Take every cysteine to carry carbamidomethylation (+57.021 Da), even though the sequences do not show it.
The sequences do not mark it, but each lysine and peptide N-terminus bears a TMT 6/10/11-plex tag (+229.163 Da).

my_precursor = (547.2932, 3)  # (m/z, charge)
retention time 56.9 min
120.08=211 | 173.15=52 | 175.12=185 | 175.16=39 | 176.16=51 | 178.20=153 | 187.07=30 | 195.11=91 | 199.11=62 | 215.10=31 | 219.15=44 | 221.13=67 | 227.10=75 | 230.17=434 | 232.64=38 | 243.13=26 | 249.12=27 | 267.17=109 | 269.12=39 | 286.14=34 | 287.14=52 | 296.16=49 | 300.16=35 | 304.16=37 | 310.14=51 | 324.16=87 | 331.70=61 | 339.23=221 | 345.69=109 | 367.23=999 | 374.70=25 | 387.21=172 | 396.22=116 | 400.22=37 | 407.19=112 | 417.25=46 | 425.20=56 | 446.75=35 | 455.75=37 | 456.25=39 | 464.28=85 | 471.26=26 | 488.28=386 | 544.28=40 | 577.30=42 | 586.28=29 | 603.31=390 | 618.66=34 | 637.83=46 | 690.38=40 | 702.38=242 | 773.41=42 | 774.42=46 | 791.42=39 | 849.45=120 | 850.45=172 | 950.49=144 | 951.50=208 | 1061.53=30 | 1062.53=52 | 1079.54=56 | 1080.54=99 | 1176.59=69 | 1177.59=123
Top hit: HPPETFVDALER
Probability: 0.99
PTMs: only the fixed ones
Theoretical neutral mass: 1638.8569 Da
Precursor mass error: +0.6 ppm
Measured neutral mass: 1638.858 Da
Peak annotations:
120.08=211 <imm. F> | 173.15=52 <unknown> | 175.12=185 <y1> | 175.16=39 <unknown> | 176.16=51 <unknown> | 178.20=153 <unknown> | 187.07=30 <internal DA> | 195.11=91 <internal PP> | 199.11=62 <internal PE-CO> | 215.10=31 <internal VD> | 219.15=44 <unknown> | 221.13=67 <internal TF-CO> | 227.10=75 <internal PE> | 230.17=434 <cleaved tag> | 232.64=38 <b2²⁺> | 243.13=26 <internal LE> | 249.12=27 <internal TF> | 267.17=109 <unknown> | 269.12=39 <unknown> | 286.14=34 <internal VDA> | 287.14=52 <y2-NH3> | 296.16=49 <unknown> | 300.16=35 <internal DAL> | 304.16=37 <y2> | 310.14=51 <unknown> | 324.16=87 <internal PPE> | 331.70=61 <unknown> | 339.23=221 <a1> | 345.69=109 <b4²⁺> | 367.23=999 <b1> | 374.70=25 <unknown> | 387.21=172 <b5-H2O²⁺> | 396.22=116 <b5²⁺> | 400.22=37 <y3-NH3> | 407.19=112 <unknown> | 417.25=46 <y3> | 425.20=56 <internal PPET> | 446.75=35 <unknown> | 455.75=37 <unknown> | 456.25=39 <unknown> | 464.28=85 <b2> | 471.26=26 <y4-NH3> | 488.28=386 <y4> | 544.28=40 <unknown> | 577.30=42 <unknown> | 586.28=29 <y5-NH3> | 603.31=390 <y5> | 618.66=34 <unknown> | 637.83=46 <unknown> | 690.38=40 <b4> | 702.38=242 <y6> | 773.41=42 <b5-H2O> | 774.42=46 <unknown> | 791.42=39 <b5> | 849.45=120 <y7> | 850.45=172 <unknown> | 950.49=144 <y8> | 951.50=208 <unknown> | 1061.53=30 <y9-H2O> | 1062.53=52 <unknown> | 1079.54=56 <y9> | 1080.54=99 <unknown> | 1176.59=69 <y10> | 1177.59=123 <unknown>

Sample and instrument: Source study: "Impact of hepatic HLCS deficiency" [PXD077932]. The sample was obtained from Mus musculus. Protein digestion was performed with trypsin. Spectra were acquired by HCD fragmentation; the instrument was Orbitrap Fusion Lumos.